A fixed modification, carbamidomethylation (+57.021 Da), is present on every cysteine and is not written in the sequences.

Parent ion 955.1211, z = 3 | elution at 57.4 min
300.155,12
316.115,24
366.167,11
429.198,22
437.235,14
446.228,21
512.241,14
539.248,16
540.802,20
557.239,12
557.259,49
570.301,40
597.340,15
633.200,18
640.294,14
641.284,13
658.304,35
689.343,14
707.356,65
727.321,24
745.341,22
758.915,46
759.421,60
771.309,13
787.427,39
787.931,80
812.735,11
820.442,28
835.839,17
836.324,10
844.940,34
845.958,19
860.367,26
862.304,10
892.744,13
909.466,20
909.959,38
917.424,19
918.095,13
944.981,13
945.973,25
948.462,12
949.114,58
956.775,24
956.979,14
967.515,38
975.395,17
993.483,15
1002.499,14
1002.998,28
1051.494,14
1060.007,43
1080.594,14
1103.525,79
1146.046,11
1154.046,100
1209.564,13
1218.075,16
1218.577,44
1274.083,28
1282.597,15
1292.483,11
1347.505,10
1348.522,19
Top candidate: IGEEQTSDDAEDGPPELLFIHGGHTAK
ID confidence: very high, 99%
Modifications: none; Matched intensity: 76%; Bonds covered: 18 of 26; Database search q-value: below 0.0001; Precursor neutral mass: 2862.341 Da; Residues the ladder does not order: G2-E3, P14-E16, G22-K27
Labelled peaks:
300.155,12 <b3>
316.115,24 <GEE internal>
366.167,11 <?>
429.198,22 <b4>
437.235,14 <?>
446.228,21 <?>
512.241,14 <?>
539.248,16 <b5-H2O>
540.802,20 <y10^2+>
557.239,12 <?>
557.259,49 <b5>
570.301,40 <y6>
597.340,15 <y11^2+>
633.200,18 <?>
640.294,14 <b6-H2O>
641.284,13 <b6-NH3>
658.304,35 <b6>
689.343,14 <y7-H2O>
707.356,65 <y7>
727.321,24 <b7-H2O>
745.341,22 <b7>
758.915,46 <y14^2+>
759.421,60 <y14^2+ iso1>
771.309,13 <?>
787.427,39 <y15^2+>
787.931,80 <?>
812.735,11 <?>
820.442,28 <y8>
835.839,17 <?>
836.324,10 <?>
844.940,34 <y16^2+>
845.958,19 <?>
860.367,26 <b8>
862.304,10 <?>
892.744,13 <?>
909.466,20 <y17^2+>
909.959,38 <y17^2+ iso1>
917.424,19 <y26^3+>
918.095,13 <?>
944.981,13 <y18^2+>
945.973,25 <?>
948.462,12 <?>
949.114,58 <p-H2O^3+>
956.775,24 <?>
956.979,14 <?>
967.515,38 <y9>
975.395,17 <b9>
993.483,15 <y19-H2O^2+>
1002.499,14 <y19^2+>
1002.998,28 <y19^2+ iso1>
1051.494,14 <y20-NH3^2+>
1060.007,43 <y20^2+>
1080.594,14 <y10>
1103.525,79 <y21^2+>
1146.046,11 <?>
1154.046,100 <y22^2+>
1209.564,13 <y23-NH3^2+>
1218.075,16 <y23^2+>
1218.577,44 <y23^2+ iso1>
1274.083,28 <y24-NH3^2+>
1282.597,15 <y24^2+>
1292.483,11 <?>
1347.505,10 <b13>
1348.522,19 <?>

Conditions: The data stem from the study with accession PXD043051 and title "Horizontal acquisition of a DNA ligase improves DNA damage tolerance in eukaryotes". Taxonomy: Adineta vaga. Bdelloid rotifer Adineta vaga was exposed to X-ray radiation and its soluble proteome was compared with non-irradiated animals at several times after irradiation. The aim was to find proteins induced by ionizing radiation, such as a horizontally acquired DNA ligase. Recorded for this sample: material: whole animal soluble protein extract. Cleaved with trypsin. The measurements were made on timsTOF Pro.